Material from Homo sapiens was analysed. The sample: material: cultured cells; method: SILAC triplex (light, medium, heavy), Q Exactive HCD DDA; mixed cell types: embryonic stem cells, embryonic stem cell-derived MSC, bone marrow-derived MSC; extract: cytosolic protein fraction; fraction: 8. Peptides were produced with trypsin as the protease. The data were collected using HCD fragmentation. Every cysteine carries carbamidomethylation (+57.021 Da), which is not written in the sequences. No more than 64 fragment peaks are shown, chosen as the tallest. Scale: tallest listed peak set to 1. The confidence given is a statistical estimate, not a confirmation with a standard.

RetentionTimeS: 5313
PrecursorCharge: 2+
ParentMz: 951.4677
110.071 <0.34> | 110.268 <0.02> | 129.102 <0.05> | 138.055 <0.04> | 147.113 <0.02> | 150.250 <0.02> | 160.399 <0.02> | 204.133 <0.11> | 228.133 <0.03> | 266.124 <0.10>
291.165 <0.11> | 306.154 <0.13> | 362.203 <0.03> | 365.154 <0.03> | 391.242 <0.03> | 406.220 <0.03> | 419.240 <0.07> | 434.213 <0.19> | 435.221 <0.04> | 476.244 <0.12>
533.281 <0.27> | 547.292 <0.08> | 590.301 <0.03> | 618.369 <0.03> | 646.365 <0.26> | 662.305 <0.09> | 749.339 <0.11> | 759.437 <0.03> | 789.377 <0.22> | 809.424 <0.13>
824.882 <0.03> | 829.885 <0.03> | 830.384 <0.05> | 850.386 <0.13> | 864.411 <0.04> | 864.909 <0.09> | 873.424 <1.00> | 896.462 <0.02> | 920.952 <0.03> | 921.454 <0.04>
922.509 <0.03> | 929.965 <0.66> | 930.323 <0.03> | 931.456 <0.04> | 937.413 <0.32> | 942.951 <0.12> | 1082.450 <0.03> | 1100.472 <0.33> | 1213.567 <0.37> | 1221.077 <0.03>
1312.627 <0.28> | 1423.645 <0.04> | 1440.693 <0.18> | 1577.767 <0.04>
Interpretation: [+43.0058]-IPAHQVLYSTSGENASGK
Est. probability: 0.99
Other candidates: n/a
Elemental formula: C81H128N24O29 | Precursor mass error: -3.7 ppm | Matched intensity: 76% | From protein: Myoferlin (MYOF, Q9NZM1) | Position in protein: 791-808 | Taxon: Homo sapiens | Neutral mass: 1900.921 Da
Labelled peaks: imm(H) at 110.071, a1 at 129.102, y1 at 147.113, y2 at 204.133, internal QV at 228.133, internal HQ at 266.124, y3 at 291.165, internal PAH at 306.154, y4 at 362.203, internal PAHQ at 434.213, y5 at 476.244, internal PAHQV at 533.281, b5 at 590.301, internal PAHQVL at 646.365, y7 at 662.305, y8 at 749.339, y15++ at 789.377, y9 at 850.386, y17-H2O++ at 864.411, y17-NH3++ at 864.909, y17++ at 873.424, y10 at 937.413, prec-NH3++ at 942.951, y11 at 1100.472, y12 at 1213.567, y13 at 1312.627, y14-NH3 at 1423.645, y14 at 1440.693, y15 at 1577.767